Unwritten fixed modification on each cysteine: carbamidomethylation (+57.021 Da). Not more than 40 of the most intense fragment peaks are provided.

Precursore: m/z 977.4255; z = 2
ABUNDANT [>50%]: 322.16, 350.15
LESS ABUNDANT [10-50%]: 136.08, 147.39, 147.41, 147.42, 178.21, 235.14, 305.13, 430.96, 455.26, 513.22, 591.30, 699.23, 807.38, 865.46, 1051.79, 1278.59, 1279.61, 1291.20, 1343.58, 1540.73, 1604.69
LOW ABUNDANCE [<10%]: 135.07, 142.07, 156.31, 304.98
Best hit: WYYVSDSM(+15.99)VSEVSEEK (confidence 90%)
Elemental formula: C86H124N18O32S | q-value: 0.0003 | Observed mass: 1952.836 Da | Order not fixed by the main ion series: W1-Y2, V4-V9, S10-E11, V12-K16
Fragment annotation: 591.30 is y_5, 807.38 is y_7, 1604.69 is y_14, 350.15 is b_2, 513.22 is b_3, 322.16 is a_2, 136.08 is imm Y

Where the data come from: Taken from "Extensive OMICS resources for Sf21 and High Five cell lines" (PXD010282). Organisms in this study: Spodoptera frugiperda and Trichoplusia ni. The sample: strain: High Five; material: cells; extract: tryptic peptides, high pH reversed-phase prefractionated; method: MaxQuant Andromeda peak list, HCD FTMS. Protein cleavage by trypsin. Charge deconvolution was applied to those fragments whose charge was readable.